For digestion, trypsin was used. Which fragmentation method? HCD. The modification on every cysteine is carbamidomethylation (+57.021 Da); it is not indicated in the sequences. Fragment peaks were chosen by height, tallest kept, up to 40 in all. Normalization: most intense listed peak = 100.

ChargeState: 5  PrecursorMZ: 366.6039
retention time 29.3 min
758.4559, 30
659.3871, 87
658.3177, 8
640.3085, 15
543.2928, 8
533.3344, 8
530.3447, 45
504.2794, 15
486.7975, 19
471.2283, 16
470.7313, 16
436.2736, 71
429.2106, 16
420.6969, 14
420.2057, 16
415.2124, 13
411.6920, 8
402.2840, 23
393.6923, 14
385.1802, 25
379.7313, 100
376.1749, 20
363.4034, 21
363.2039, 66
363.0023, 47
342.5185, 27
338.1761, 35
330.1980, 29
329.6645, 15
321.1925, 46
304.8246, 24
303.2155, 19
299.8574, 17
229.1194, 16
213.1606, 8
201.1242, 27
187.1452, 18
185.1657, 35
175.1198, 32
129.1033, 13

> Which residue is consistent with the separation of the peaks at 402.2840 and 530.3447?
The spacing comes out at 128.0607. That corresponds to glutamine (Q), residue mass 128.0586.

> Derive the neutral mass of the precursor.
The expression (m/z − 1.00728) × 5 evaluates to 1827.983 Da.

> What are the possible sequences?
RKEEDQATLVEQVKR (prob. 0.99)

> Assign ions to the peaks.
y1 at 175.12; y2 at 303.22; y3 at 402.28; y4 at 530.34; y5 at 659.39; y5++ at 330.20; y6 at 758.46; y6++ at 379.73; y7++ at 436.27; y8++ at 486.80; b4 at 543.29; b5 at 658.32; b5++ at 329.66; b6++ at 393.69; b7++ at 429.21; y5-H2O++ at 321.19; b5-H2O at 640.31; b6-NH3++ at 385.18; b7-H2O++ at 420.21; b7-NH3++ at 420.70; b8-H2O++ at 470.73; prec-H2O^5 at 363.00; prec-NH3^5 at 363.20; internal LV-CO at 185.17; internal VE-CO at 201.12; internal LV at 213.16; internal VE at 229.12; prec-NH3^5 isotope at 363.40; b8-H2O++ isotope at 471.23

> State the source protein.
Serine/Arginine-related protein 53 (RSRC1, Q96IZ7), residues 214 to 228.